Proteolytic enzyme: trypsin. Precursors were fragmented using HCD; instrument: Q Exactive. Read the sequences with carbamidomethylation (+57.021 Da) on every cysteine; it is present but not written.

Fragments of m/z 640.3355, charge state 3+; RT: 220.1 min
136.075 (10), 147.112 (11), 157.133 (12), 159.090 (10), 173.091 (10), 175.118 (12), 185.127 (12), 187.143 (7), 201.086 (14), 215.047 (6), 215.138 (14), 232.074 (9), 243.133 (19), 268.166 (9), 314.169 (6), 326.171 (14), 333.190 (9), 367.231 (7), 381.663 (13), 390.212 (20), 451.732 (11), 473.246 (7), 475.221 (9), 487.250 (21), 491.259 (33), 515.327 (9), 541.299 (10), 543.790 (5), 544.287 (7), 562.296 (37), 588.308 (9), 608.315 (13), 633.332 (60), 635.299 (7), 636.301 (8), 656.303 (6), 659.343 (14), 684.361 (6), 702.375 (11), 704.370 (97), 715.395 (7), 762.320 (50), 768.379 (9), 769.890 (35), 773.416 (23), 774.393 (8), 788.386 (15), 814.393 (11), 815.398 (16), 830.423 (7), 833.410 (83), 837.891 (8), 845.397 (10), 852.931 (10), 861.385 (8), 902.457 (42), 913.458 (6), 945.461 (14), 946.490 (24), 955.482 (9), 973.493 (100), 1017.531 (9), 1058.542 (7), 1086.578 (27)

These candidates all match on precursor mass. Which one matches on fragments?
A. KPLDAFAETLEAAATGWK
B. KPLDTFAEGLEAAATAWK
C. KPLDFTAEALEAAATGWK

(C)
The b and y ions that match come to 14 for A, 7 for B and 19 for C.

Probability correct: 99%
Labelled peaks: 147.11 is y1; 157.13 is AL-CO internal; 159.09 is immonium W; 173.09 is TA internal; 185.13 is AL internal; 201.09 is AE internal; 215.14 is LE-CO internal; 243.13 is LE internal; 314.17 is EAL internal; 326.17 is PLD internal; 333.19 is y2; 390.21 is y3; 451.73 is b8++; 473.25 is y4-H2O; 487.25 is b9++; 491.26 is y4; 543.79 is b10++; 544.29 is y5-H2O; 562.30 is y5; 608.32 is b11++; 633.33 is y6; 684.36 is b6-H2O; 702.38 is b6; 704.37 is y7; 773.42 is b7; 815.40 is y8-H2O; 833.41 is y8; 902.46 is b8; 946.49 is y9; 955.48 is b9-H2O; 973.49 is b9; 1017.53 is y10; 1086.58 is b10